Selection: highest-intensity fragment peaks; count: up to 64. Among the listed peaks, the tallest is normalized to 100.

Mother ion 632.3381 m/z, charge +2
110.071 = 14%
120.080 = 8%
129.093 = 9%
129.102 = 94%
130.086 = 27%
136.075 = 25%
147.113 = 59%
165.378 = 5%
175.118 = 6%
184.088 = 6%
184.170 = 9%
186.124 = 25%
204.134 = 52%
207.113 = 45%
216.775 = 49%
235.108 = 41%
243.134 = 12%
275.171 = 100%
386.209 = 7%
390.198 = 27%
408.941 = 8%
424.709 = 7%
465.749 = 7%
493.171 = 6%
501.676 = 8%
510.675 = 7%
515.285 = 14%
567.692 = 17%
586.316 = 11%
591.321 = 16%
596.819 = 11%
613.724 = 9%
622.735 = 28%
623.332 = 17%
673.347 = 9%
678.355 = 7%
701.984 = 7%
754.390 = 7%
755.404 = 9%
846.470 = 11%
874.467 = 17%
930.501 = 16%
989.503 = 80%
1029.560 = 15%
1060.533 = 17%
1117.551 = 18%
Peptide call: AYVTRSPVDAGK - near certain, 99%
Modifications: none; Cleavages seen: 9 of 11; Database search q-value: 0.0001; Species: Mus musculus; Precursor neutral mass: 1262.662 Da; Stretches of unproven order: T4-R5, P7-V8
Identified fragments: {"y1-H2O": 129.10, "y1-NH3": 130.09, "Imm-Y": 136.08, "y1": 147.11, "y2-H2O": 186.12, "y2": 204.13, "a2": 207.11, "b2": 235.11, "y3": 275.17, "y4": 390.20, "y9++": 465.75, "y10++": 515.29, "y6": 586.32, "b5": 591.32, "y11++": 596.82, "p-H2O++": 623.33, "y7": 673.35, "b6": 678.36, "b8": 874.47, "y9": 930.50, "b9": 989.50, "y10": 1029.56, "b10": 1060.53, "b11": 1117.55}

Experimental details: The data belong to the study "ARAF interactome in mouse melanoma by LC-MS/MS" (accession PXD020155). organism=Mus musculus. Peptides were produced with trypsin as the protease. Instrument used: Q Exactive HF-X. Fragmentation used: HCD.